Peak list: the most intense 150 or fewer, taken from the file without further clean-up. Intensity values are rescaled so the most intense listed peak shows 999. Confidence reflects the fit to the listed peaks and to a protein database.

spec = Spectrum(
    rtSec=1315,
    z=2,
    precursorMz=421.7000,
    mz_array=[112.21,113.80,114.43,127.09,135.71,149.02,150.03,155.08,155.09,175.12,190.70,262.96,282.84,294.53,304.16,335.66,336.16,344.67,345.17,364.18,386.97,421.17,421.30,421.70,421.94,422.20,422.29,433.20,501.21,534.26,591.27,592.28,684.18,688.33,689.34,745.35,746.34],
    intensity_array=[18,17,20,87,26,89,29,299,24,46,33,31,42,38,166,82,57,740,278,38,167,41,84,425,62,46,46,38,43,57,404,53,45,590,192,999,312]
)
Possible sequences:
1. PGPGTEER	90%
Mods: none
Molecular formula: C34H55N11O14
Error: -8.9 ppm
Neutral mass: 841.385 Da
Order taken from the database: none
Annotated peaks:
175.12	y1
304.16	y2
433.20	y3
534.26	y4
591.27	y5
688.33	y6
344.67	y6^2
745.35	y7
155.08	b2
335.66	y6-H2O^2
364.18	y7-H2O^2
127.09	a2
421.70	p^2
336.16	y6-H2O^2+i
345.17	y6^2+i
422.20	p^2+i
592.28	y5+i
746.34	y7+i

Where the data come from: The sample comes from Homo sapiens. The data were collected using HCD fragmentation.